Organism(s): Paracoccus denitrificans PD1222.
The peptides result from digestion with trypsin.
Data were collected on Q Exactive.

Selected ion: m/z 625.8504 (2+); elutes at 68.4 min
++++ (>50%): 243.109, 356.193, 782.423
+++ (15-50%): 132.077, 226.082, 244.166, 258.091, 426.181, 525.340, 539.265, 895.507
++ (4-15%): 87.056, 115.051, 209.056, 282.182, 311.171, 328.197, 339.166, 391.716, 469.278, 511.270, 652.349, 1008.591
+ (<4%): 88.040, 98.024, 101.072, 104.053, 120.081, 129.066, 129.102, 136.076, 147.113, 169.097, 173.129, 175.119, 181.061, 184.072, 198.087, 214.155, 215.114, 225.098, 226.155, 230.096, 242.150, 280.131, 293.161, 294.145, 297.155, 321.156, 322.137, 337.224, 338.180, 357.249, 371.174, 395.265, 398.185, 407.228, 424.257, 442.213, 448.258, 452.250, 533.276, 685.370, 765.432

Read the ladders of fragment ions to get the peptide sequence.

The 2+ precursor at m/z 625.8504 corresponds to a neutral mass of 1249.686 Da.

y series, reading in from the C-terminus, initial value water plus a proton (19.018):
y1 147.113: +128.095 = K
y2 244.166: +97.053 = P
y3 357.249: +113.083 = L/I
y5 525.340: +168.091 = a gap that may be A + P (this step gives no order)
y6 685.370: +160.030 = C(+57.02)
y7 782.423: +97.053 = P
y8 895.507: +113.084 = L/I
y9 1008.591: +113.084 = L/I
MH+ minus the last y ion: 242.10 = a gap that may be N + Q (this step gives no order)

b ions, from the N-terminus, starting at a proton (1.007):
b2 243.109: +242.102 = a gap that may be N + Q (this step gives no order)
b3 356.193: +113.084 = L/I
b4 469.278: +113.085 = L/I

Reading, N- to C-terminus: (242.102 Da)LLPC(+57.02)(168.091 Da)LPK (unresolved stretches are given as masses). Leu and Ile weigh the same, so both are written L.

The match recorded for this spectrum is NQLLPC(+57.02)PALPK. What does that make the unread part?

- NQ: calculated 242.102, observed 242.102
- PA: calculated 168.090, observed 168.091
Whole peptide: calculated 1249.685 Da, measured 1249.686.

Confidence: 99%
Ions assigned:
  147.11 y(1) +K
  244.17 y(2) +P
  357.25 y(3) +L
  525.34 y(5) +PA
  685.37 y(6) +C(+57.02)
  782.42 y(7) +P
  391.72 y(7)(2+)
  895.51 y(8) +L
  448.26 y(8)(2+)
  1008.59 y(9) +L
  243.11 b(2) +NQ
  356.19 b(3) +L
  469.28 b(4) +L
  129.10 y(1)-18
  226.16 y(2)-18
  225.10 b(2)-18
  226.08 b(2)-17
  338.18 b(3)-18
  339.17 b(3)-17
  452.25 b(4)-17
  87.06 a(1)
  215.11 a(2)
  328.20 a(3)
  169.10 internal PA
  214.16 internal QL-28
  230.10 internal PC(+57.02)-28
  242.15 internal QL
  258.09 internal PC(+57.02)
  282.18 internal PAL
  371.17 internal LPC(+57.02)
  426.18 internal PC(+57.02)PA
  442.21 internal C(+57.02)PAL
  539.27 internal PC(+57.02)PAL
  101.07 imm Q